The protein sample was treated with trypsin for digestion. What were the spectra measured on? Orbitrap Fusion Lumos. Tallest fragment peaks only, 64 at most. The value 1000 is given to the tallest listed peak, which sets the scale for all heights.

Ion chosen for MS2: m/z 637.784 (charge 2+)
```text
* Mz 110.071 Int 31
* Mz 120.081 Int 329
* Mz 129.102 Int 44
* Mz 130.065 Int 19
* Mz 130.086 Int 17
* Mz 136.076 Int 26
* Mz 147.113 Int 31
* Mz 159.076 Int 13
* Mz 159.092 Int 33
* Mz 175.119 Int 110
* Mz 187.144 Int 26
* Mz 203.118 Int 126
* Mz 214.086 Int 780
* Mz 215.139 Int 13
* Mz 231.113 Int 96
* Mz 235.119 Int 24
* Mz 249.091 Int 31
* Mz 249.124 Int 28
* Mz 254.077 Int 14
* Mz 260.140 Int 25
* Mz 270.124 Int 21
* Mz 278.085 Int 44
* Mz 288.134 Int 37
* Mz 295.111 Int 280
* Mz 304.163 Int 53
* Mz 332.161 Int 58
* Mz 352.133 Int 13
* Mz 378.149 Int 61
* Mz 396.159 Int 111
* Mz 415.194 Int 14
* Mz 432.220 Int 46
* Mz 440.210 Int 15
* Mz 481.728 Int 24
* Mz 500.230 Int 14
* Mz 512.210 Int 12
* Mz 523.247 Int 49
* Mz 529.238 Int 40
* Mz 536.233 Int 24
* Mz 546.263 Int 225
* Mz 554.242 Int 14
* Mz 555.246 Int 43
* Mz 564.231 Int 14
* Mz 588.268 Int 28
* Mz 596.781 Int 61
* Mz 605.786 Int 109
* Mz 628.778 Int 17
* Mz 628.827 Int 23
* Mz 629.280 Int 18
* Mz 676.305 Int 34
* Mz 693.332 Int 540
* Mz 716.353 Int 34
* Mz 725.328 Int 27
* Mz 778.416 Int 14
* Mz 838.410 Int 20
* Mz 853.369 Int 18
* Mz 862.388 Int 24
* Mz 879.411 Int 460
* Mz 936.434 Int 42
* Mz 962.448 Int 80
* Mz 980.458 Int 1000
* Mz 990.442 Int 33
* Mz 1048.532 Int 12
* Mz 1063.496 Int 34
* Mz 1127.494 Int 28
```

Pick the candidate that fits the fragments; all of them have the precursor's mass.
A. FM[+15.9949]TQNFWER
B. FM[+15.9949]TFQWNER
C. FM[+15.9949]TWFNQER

FM[+15.9949]TWFNQER, labeled C. Number of matched b and y ions: 8 for A, 8 for B and 11 for C.

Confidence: very strong, 99%
Fragment assignments: immonium F 120.081; immonium W 159.092; y1 175.119; b2-CH4SO 231.113; int(M[+15.9949]T) 249.091; int(TW-CO) 260.140; int(TW-H2O) 270.124; int(TW) 288.134; b2 295.111; y2 304.163; b3-CH4SO 332.161; b3-H2O 378.149; b3 396.159; y3-NH3 415.194; y3 432.220; y6++ 440.210; y7-H2O++ 481.728; y4-NH3 529.238; y4 546.263; y8-H2O++ 555.246; b4-H2O 564.231; prec-CH4SO++ 605.786; prec-H2O++ 628.778; prec-H2O++ isotope 629.280; y5-NH3 676.305; y5 693.332; y6-NH3 862.388; y6 879.411; y7-H2O 962.448; y7 980.458; y8-CH4SO 1063.496; y8 1127.494